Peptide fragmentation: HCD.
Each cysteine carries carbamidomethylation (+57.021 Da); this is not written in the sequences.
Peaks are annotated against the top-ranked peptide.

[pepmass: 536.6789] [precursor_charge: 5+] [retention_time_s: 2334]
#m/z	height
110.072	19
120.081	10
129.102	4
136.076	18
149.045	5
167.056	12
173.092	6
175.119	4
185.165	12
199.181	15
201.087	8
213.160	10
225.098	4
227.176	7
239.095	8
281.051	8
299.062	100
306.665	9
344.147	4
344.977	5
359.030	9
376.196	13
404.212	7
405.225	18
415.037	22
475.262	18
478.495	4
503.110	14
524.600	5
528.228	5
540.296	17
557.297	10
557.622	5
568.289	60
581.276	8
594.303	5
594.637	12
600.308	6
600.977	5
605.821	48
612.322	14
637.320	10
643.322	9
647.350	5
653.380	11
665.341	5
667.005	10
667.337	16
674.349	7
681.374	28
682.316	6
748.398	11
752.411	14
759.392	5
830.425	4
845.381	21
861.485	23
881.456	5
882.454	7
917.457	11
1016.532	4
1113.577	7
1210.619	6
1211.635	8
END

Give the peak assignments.
H immonium = 110.072, F immonium = 120.081, Y immonium = 136.076, int. AE-CO = 173.092, y1+ = 175.119, int. AE = 201.087, int. SH = 225.098, y5++ = 306.665, y3+ = 376.196, y11+++ = 404.212, b3+ = 405.225, y4+ = 475.262, y14+++ = 524.600, a4+ = 540.296, y10++ = 557.297, y15+++ = 557.622, b4+ = 568.289, y16+++ = 600.308, y11++ = 605.821, y5+ = 612.322, y17+++ = 643.322, a5+ = 653.380, y12-H2O++ = 665.341, y18+++ = 667.005, y18+++ isotope = 667.337, y12++ = 674.349, b5+ = 681.374, b6+ = 752.411, y6+ = 759.392, y7+ = 830.425, b7+ = 881.456, y8+ = 917.457, y9+ = 1016.532, y10+ = 1113.577

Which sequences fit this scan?
RTFYIAEQVSHHPPVSAFHVSNR
Chance of being right: 0.99

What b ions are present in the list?
b3, b4, b5, b6 and b7.

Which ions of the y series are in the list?
y1, y3, y4, y5, y6, y7, y8, y9, y10, y11, y12, y14, y15, y16, y17 and y18.